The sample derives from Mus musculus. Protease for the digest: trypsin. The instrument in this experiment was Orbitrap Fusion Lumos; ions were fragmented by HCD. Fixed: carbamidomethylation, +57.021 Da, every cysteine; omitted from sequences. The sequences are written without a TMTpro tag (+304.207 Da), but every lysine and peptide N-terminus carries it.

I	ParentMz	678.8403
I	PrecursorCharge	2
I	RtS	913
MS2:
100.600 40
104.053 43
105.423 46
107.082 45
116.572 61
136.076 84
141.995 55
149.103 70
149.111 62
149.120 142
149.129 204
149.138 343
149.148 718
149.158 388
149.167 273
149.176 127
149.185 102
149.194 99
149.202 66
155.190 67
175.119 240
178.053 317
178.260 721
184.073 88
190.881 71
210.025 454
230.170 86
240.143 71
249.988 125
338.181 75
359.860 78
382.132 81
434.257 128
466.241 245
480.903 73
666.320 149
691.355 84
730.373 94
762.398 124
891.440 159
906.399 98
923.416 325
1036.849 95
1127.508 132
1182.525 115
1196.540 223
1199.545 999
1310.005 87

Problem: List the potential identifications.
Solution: EQEAEQYR - 99%

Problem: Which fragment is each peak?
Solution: {"175.119": "y1", "338.181": "y2", "466.241": "y3", "666.320": "y5", "923.416": "y7", "434.257": "b1", "691.355": "b3", "762.398": "b4", "891.440": "b5", "906.399": "y7-NH3", "136.076": "imm Y"}